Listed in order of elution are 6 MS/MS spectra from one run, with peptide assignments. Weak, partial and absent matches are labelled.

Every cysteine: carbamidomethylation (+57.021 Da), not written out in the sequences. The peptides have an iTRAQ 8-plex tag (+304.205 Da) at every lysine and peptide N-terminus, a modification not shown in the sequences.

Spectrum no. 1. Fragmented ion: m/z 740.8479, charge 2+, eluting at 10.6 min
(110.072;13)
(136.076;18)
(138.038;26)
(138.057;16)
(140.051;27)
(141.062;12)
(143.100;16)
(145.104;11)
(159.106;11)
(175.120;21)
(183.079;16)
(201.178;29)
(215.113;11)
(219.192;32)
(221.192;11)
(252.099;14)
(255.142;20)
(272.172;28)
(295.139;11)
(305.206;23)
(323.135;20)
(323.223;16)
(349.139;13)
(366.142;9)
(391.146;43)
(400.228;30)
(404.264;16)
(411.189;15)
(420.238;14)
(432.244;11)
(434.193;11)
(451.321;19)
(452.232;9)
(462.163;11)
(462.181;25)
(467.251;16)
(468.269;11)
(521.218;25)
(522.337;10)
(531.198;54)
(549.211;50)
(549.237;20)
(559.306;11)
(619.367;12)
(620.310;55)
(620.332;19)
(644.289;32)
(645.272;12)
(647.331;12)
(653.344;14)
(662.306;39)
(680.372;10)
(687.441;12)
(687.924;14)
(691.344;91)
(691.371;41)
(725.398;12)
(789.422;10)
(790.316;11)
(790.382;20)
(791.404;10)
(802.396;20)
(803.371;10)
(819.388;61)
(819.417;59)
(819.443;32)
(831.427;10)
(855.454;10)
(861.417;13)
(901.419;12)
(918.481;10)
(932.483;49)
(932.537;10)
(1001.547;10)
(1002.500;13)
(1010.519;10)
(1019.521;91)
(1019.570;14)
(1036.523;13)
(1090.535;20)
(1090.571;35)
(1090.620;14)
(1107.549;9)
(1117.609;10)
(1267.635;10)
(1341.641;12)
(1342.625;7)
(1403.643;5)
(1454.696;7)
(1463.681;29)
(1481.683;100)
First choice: unknown

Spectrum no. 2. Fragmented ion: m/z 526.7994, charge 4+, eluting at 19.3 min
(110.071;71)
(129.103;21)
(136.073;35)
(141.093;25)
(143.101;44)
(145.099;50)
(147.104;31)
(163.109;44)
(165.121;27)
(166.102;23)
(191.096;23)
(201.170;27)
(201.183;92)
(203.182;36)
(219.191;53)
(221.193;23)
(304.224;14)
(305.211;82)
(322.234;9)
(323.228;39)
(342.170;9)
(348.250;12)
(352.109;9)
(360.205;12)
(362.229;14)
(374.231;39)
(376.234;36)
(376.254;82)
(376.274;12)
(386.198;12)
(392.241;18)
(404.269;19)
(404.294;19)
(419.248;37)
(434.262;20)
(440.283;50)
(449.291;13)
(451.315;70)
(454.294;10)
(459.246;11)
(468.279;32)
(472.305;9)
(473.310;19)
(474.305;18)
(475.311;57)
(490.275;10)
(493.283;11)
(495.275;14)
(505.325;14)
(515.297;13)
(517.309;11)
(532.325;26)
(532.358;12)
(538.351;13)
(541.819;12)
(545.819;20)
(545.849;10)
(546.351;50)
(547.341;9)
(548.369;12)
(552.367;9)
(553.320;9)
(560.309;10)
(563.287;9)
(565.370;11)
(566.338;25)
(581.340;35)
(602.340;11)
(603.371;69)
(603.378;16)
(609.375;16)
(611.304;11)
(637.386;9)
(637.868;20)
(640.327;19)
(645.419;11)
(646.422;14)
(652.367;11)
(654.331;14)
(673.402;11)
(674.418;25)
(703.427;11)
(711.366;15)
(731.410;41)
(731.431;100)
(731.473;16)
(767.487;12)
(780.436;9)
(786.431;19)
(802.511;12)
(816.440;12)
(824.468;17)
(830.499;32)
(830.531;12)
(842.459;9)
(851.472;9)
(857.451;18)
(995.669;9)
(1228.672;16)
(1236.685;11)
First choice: EHSGVRALLRDDK
Conf.: 0.40
Fragment matches:
  305.211 tag ion
  110.071 immonium H
  451.315 y1
  419.248 y4++
  532.325 y6++
  566.338 y2
  434.262 b1
  640.327 b3-H2O
  703.427 b10-H2O++
  637.386 y8-NH3++

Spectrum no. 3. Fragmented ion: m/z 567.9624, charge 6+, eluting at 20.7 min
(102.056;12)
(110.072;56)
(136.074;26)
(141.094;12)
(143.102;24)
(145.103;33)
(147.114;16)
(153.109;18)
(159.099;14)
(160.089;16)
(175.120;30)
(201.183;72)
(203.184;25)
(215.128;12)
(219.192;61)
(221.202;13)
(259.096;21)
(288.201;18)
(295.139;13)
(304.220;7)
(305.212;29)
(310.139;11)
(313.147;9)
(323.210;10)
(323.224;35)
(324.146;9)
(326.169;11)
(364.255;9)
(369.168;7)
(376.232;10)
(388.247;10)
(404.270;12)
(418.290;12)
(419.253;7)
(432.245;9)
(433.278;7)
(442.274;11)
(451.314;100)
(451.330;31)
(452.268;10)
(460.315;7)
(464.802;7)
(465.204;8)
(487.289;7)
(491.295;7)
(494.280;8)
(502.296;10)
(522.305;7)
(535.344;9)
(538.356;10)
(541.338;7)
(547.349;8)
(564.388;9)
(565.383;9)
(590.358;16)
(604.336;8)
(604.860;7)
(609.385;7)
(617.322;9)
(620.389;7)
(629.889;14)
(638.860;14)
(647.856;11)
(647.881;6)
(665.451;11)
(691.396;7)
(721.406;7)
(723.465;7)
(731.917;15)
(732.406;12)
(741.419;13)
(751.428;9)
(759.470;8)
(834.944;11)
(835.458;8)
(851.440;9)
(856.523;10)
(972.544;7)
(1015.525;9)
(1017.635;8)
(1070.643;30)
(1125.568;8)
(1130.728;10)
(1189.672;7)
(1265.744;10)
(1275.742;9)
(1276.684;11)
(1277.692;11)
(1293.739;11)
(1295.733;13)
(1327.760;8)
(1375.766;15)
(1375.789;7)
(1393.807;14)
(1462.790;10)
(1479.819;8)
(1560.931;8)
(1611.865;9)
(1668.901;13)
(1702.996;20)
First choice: none found

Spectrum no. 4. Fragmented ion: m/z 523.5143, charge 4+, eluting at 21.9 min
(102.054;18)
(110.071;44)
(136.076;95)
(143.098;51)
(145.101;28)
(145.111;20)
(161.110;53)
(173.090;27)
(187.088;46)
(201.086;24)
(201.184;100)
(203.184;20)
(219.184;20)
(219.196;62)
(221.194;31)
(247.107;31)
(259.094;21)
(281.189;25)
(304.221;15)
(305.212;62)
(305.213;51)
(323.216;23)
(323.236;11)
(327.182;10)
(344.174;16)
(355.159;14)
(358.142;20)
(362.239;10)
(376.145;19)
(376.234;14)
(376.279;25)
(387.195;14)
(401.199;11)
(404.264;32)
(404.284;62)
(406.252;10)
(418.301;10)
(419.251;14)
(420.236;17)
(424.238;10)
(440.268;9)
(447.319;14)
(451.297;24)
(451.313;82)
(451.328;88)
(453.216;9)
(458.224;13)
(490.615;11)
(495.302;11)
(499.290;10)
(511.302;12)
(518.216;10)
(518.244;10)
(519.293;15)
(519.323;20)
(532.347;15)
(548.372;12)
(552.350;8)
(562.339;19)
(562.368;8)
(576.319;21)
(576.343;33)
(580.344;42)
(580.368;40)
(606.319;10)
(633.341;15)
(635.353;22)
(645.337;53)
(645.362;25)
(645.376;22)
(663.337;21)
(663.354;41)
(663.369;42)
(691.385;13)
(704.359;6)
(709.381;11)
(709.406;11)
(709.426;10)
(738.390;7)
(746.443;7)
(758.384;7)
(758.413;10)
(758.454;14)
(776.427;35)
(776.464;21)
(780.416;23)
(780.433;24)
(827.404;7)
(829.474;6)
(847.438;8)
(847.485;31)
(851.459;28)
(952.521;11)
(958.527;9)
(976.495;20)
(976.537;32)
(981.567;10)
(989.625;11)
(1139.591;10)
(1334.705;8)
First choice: no confident match

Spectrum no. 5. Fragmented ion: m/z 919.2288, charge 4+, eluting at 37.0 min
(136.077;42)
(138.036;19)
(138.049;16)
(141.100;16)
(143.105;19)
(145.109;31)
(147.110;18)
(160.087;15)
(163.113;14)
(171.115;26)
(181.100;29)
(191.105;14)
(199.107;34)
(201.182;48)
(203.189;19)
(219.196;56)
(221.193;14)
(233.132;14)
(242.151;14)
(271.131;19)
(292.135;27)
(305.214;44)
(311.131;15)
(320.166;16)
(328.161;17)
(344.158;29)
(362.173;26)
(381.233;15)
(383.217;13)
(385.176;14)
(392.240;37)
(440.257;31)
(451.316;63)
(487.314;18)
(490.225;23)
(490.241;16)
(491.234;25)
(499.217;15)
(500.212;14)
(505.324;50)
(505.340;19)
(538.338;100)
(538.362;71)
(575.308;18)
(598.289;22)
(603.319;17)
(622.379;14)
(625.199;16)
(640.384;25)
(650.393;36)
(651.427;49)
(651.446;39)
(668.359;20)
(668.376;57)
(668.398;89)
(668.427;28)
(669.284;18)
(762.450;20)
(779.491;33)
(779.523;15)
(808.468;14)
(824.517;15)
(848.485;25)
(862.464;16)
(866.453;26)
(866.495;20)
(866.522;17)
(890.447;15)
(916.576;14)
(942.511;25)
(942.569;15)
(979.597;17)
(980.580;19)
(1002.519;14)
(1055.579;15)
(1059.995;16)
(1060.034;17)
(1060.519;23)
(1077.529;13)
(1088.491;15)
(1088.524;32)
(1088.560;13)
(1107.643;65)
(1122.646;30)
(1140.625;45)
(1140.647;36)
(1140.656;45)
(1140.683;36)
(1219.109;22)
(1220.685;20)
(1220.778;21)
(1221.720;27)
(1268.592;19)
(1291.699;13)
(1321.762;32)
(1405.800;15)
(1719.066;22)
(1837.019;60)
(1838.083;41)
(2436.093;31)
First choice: unknown

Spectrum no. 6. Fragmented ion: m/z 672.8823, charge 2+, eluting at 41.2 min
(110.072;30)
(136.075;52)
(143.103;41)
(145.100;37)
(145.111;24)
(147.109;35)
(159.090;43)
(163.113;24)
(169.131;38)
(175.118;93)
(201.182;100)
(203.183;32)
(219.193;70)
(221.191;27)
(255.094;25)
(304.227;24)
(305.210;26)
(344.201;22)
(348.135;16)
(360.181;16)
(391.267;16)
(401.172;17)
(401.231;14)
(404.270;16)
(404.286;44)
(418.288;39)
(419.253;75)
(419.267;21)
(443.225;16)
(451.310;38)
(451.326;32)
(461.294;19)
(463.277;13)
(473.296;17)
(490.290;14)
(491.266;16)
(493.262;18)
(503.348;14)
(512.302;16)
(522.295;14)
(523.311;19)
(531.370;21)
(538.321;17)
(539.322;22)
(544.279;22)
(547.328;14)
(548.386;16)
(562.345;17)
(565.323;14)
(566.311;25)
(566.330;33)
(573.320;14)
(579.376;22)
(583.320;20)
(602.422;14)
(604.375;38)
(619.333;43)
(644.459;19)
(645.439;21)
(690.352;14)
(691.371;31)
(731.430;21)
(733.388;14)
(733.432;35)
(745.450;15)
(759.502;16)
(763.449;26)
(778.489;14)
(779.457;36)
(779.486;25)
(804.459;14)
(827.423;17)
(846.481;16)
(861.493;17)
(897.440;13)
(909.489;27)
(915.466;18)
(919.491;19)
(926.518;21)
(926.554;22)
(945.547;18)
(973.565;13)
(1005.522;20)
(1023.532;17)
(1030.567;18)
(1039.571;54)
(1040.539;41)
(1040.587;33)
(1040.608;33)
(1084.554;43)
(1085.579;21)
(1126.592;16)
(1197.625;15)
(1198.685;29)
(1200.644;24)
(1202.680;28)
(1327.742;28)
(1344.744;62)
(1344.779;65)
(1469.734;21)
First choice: no reliable match

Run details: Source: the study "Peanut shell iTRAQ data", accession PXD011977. Sampled organism(s): Arachis hypogaea. Recorded for this sample: run type: fraction series; material: shell; extract: high-pH reversed-phase peptide fraction; itraq channels: mixed treatment conditions. Digestion of the proteins employed trypsin. Instrument | TripleTOF 5600.